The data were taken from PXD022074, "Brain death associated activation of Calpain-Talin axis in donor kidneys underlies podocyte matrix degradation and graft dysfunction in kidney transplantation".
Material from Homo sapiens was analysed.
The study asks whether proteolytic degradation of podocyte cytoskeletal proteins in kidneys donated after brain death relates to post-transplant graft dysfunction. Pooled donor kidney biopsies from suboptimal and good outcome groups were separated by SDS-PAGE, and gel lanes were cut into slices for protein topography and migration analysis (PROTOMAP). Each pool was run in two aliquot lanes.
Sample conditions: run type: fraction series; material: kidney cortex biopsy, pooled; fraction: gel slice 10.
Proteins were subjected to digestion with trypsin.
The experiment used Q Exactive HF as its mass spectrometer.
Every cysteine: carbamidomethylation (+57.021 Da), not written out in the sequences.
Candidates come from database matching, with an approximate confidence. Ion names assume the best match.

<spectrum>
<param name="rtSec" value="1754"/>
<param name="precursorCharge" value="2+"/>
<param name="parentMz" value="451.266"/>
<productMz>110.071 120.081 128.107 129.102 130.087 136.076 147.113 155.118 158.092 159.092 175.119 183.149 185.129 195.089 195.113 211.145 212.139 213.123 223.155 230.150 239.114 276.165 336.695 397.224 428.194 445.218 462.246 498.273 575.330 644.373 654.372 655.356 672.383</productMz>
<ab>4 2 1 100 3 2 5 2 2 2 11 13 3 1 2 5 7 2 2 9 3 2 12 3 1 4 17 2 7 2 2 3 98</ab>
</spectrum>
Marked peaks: 672.383 -> y5, 462.246 -> y3, 183.149 -> internal PI-CO, 336.695 -> y5²⁺, 175.119 -> y1, 230.150 -> b2, 212.139 -> b2-H2O, 575.330 -> y4, 211.145 -> internal PI, 445.218 -> y3-NH3, 655.356 -> y5-NH3, 397.224 -> internal PIW, 159.092 -> imm. W, 158.092 -> y1-NH3, 654.372 -> y5-H2O, 498.273 -> internal PIWT, 276.165 -> y2, 213.123 -> b2-NH3
Best match: TKPIWTR
Certainty: confident, 99%
Modified residues: none
Chemical formula: C42H68N12O10
Cleavages seen: 5 of 6
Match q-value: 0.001
Precursor neutral mass: 900.517 Da
Order taken from the database: T1-K2